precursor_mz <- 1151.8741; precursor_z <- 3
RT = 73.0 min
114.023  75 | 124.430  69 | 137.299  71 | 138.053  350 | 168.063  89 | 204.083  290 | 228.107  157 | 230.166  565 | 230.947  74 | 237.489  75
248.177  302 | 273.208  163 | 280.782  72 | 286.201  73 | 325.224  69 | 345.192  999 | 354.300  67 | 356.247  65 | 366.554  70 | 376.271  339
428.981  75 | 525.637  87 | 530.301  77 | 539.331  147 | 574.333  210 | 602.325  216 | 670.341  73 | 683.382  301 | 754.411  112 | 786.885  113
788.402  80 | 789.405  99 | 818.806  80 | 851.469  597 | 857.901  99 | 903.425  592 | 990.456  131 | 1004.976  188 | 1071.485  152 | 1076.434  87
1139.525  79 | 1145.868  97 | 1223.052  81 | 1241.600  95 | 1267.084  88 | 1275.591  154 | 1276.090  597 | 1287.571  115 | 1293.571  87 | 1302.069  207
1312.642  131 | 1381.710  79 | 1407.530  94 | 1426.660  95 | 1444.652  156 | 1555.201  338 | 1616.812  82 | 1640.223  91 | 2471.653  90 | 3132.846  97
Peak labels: cleaved tag = 230.166 | b1 = 345.192 | y1 = 376.271 | y2 = 539.331 | a4 = 574.333 | b4 = 602.325 | y4 = 683.382 | y5 = 754.411 | b5 = 788.402 | b5+i = 789.405 | y6 = 851.469 | b13^2 = 857.901 | b6 = 903.425 | b7 = 990.456 | y17^2 = 1004.976 | p-NH3^3 = 1145.868 | y10 = 1241.600 | y22-NH3^2 = 1267.084 | y22^2 = 1275.591 | y22^2+i = 1276.090 | y11 = 1312.642 | b11 = 1444.652
First choice: (+229.16)-N(+0.98)SGIWDSPELDRNPAEEASSSEPAGSYK(+229.16) picked at isotope +1 - high
Elemental formula: C142[13C]8H228N36[15N]2O55 | Monoisotopic mass: 3451.6421 Da | Share of listed intensity explained: 58% | From protein: Rho guanine nucleotide exchange factor 11 (Arhgef11, Q68FM7) | Protein positions: 1320-1347 | Order taken from the database: S2-I4, P8-D11, R12-N13, P14-E17, S19-E22, G25-S26

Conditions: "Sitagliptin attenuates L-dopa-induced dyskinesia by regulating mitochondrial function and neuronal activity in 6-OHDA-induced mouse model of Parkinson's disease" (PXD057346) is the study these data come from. This sample is of Mus musculus origin. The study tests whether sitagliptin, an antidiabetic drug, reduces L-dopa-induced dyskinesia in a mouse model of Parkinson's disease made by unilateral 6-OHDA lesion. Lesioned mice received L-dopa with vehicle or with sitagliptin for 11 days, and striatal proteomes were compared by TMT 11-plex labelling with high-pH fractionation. Experimental condition: run type: fraction series; material: striatum; mixed conditions: vehicle + L-dopa and sitagliptin + L-dopa; fraction: fraction 01. Digest: trypsin. Precursors were fragmented using HCD; instrument: Orbitrap Exploris 240.